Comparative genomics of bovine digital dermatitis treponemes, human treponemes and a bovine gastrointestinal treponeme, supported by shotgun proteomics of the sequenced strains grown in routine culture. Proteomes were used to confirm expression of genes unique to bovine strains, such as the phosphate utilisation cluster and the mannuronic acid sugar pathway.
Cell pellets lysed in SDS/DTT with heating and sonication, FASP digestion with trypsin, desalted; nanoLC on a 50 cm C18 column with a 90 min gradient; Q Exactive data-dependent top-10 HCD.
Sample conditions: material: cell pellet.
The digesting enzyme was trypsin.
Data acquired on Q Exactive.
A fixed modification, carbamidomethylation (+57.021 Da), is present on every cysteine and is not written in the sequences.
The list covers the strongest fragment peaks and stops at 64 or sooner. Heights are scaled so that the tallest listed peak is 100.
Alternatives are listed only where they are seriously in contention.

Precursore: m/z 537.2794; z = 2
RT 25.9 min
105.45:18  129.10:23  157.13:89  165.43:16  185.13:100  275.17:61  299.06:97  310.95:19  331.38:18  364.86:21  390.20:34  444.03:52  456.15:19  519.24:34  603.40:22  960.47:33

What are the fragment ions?
185.13 b2, 157.13 a2, 275.17 y3, 519.24 y5, 390.20 y4, 960.47 y9, 129.10 y1-H2O

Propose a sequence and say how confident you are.
IAELQEDGAK
Estimated confidence: 99%

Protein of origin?
Pyruvate, phosphate dikinase (HMPREF9195_01616, A0AA87NSD1, Treponema medium), residues 145 to 154.